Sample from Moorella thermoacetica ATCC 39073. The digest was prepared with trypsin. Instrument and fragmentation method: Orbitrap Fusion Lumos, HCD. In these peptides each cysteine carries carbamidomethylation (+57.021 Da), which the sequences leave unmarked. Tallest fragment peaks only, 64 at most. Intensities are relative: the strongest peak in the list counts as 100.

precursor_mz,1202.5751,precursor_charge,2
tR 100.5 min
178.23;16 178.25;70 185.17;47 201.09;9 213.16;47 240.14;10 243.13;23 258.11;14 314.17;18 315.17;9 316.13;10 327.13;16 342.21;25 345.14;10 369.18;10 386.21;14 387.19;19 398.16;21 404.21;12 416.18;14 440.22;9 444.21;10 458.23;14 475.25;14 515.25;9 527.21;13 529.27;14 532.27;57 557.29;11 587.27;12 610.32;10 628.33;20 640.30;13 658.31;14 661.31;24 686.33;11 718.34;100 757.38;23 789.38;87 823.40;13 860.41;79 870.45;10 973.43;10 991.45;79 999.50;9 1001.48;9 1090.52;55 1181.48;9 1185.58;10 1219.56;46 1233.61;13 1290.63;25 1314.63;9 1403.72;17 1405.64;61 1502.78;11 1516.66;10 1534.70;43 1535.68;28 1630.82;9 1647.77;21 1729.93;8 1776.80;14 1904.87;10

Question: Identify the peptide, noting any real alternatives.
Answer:
#1 VLEASGAELEWEVMAAGEGAQEK, probability 99%

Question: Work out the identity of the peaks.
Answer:
y3	404.21
y4	475.25
y5	532.27
y6	661.31
y7	718.34
y8	789.38
y9	860.41
y10	991.45
y11	1090.52
y12	1219.56
y13	1405.64
y14	1534.70
y15	1647.77
y16	1776.80
y18	1904.87
b2	213.16
b3	342.21
b6	557.29
b7	628.33
b8	757.38
b9	870.45
b10	999.50
b11	1185.58
b12	1314.63
y3-H2O	386.21
y3-NH3	387.19
y4-NH3	458.23
y5-NH3	515.25
y10-H2O	973.43
y14-H2O	1516.66
b7-H2O	610.32
a2	185.17
int. EA	201.09
int. LE	243.13
int. QE	258.11
int. LEA	314.17
int. EW	316.13
int. EASG	345.14
Likely also present: M(ox)NEGQVVQVIGPVVDVEFASDR, 2+, precursor 1202.60. Ions: b9 1001.48, y11 1233.61, y12 1290.63, y13 1403.72, y14 1502.78